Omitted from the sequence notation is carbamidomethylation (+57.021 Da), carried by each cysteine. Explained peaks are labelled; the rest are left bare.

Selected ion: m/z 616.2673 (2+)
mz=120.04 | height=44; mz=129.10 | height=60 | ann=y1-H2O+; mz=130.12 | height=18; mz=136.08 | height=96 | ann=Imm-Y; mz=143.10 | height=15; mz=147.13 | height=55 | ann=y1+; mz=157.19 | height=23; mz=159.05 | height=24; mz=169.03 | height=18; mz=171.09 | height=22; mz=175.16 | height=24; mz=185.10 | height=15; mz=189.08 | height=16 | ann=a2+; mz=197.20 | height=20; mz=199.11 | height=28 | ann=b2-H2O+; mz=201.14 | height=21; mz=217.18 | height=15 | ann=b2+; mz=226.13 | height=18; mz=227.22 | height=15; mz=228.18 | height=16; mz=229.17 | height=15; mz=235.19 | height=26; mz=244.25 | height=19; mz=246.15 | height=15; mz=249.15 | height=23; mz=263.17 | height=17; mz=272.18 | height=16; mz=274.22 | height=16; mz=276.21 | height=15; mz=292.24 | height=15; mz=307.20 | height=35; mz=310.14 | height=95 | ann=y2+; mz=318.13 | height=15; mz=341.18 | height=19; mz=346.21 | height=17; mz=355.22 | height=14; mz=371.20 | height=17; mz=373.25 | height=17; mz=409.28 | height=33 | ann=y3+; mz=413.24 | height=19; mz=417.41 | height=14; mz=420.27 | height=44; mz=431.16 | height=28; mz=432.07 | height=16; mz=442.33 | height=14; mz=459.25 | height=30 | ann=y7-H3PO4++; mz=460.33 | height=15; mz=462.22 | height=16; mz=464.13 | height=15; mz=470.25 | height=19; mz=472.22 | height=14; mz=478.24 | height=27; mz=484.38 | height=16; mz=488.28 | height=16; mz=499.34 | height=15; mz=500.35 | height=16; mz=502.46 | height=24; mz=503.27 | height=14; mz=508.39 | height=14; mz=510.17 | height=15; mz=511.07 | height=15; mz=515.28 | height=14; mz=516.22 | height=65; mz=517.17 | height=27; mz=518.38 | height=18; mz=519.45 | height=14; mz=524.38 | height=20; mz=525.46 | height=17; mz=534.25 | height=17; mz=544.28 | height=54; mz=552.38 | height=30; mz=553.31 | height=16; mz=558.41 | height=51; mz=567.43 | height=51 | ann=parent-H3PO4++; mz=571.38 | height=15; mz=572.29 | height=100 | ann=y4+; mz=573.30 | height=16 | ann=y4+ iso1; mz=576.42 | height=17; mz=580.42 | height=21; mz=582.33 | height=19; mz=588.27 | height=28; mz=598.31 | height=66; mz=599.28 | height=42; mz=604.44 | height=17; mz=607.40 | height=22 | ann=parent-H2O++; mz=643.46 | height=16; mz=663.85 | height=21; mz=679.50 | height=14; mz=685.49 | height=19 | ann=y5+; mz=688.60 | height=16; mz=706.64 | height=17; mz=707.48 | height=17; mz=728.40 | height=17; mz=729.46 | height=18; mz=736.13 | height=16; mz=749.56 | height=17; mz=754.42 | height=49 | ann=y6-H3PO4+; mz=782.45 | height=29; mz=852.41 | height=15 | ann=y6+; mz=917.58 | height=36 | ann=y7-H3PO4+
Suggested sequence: ESYS[Phospho]IYVYK (very strong, 98%)
Mods: phosphorylation on S4
Formula: C55H79N10O20P
Precursor mass error: -0.8 ppm
Explained intensity: 30%
Bond coverage: 7 of 8
Neutral mass: 1230.520 Da

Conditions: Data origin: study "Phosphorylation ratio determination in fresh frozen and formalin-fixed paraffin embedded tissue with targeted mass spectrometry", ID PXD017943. Species of origin: Homo sapiens. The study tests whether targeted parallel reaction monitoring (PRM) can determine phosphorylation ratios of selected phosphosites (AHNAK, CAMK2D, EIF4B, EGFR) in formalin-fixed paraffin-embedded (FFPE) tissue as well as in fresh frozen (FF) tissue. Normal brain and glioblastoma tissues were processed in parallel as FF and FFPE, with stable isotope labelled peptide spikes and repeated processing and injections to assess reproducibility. The peptides were measured on Orbitrap Fusion Lumos. Expect fragment mass errors of up to 0.5 m/z.